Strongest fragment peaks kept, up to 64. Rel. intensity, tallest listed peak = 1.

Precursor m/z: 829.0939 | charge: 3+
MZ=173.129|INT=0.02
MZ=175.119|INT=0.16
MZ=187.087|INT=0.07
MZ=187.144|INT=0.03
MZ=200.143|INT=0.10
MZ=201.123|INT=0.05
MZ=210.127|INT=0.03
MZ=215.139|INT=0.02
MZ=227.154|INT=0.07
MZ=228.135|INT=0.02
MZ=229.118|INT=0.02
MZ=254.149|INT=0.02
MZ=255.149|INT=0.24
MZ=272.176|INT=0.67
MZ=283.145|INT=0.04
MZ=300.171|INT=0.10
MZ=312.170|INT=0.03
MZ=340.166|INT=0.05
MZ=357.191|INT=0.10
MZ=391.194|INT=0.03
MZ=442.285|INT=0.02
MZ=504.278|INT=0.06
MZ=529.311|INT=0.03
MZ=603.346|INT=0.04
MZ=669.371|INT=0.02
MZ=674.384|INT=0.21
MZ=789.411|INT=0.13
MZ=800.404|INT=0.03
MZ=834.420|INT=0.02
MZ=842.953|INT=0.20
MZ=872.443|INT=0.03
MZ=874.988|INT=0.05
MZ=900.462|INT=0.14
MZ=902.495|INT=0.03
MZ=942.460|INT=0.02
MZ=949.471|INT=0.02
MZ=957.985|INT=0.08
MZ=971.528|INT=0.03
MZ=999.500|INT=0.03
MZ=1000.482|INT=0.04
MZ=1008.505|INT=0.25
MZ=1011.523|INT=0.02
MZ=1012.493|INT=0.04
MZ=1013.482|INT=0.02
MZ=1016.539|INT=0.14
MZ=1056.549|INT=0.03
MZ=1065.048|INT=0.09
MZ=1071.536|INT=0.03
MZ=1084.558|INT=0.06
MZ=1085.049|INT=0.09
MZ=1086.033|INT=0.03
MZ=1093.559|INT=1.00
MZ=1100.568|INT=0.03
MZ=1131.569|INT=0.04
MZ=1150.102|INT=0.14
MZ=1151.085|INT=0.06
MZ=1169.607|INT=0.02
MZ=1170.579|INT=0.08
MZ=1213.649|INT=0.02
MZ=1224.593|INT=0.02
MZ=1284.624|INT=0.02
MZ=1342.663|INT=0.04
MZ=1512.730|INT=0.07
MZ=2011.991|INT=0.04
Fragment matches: 175.119 y1; 187.144 LT-CO internal; 201.123 LD-CO internal; 215.139 LT internal; 228.135 LN internal; 229.118 LD internal; 272.176 a2; 300.171 b2; 357.191 b3; 391.194 y3; 504.278 y4; 603.346 y5; 674.384 y6; 789.411 y7; 842.953 y15++; 900.462 y16++; 902.495 y8; 949.471 y17-NH3++; 957.985 y17++; 1008.505 y18++; 1016.539 y9; 1065.048 y19++; 1084.558 y20-H2O++; 1085.049 y20-NH3++; 1093.559 y20++; 1131.569 y10; 1150.102 y21++; 1224.593 b11-NH3
Candidates:
#1 WIGLTDDGRLNLDNLDAVITDR: 99%
Chemical formula: C107H173N31O37 | Calculated monoisotopic mass: 2484.2609 Da | Precursor mass error: -0.4 ppm | From protein: Cysteine desulfurase (csdB, Q0RH33) | Measured neutral mass: 2484.260 Da | Order taken from the database: G8-L12, T20-D21

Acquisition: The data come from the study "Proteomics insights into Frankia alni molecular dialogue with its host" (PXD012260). Origin (species): Frankia alni ACN14a. Sample conditions: strain: ACN14a. Digestion: trypsin. Instrument for these spectra: Q Exactive.